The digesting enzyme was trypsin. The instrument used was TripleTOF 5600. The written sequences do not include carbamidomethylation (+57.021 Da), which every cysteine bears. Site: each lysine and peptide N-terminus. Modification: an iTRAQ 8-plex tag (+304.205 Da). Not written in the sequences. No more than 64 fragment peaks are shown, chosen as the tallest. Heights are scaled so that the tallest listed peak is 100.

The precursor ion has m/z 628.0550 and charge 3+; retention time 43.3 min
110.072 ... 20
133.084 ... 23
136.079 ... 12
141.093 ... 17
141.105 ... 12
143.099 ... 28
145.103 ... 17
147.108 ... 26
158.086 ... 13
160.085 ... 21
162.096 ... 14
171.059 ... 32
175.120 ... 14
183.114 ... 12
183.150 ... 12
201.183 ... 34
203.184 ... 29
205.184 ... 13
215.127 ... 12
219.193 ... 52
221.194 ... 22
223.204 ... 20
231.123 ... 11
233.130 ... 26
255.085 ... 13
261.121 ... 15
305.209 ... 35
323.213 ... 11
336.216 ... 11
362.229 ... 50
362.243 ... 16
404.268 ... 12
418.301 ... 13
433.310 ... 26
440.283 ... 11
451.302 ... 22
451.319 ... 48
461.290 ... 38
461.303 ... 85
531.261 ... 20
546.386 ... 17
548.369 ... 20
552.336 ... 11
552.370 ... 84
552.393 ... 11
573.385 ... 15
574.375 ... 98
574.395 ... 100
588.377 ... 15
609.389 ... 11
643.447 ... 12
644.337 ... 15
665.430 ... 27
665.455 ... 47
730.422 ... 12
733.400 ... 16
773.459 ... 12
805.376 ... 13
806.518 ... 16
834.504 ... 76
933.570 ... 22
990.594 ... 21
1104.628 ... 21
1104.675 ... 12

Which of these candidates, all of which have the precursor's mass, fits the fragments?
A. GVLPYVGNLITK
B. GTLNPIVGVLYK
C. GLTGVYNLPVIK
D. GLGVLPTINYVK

Choice A, GVLPYVGNLITK. Matches (b and y ions) = 10 for A, 2 for B, 2 for C and 2 for D.

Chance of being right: 0.99
Identified fragments: 451.319 [y(1)]; 552.370 [y(2)]; 665.455 [y(3)]; 362.229 [b(1)]; 461.303 [b(2)]; 574.395 [b(3)]; 834.504 [b(5)]; 933.570 [b(6)]; 990.594 [b(7)]; 1104.628 [b(8)]; 433.310 [a(2)]; 546.386 [a(3)]; 531.261 [int(PYVGN)]; 644.337 [int(PYVGNL)]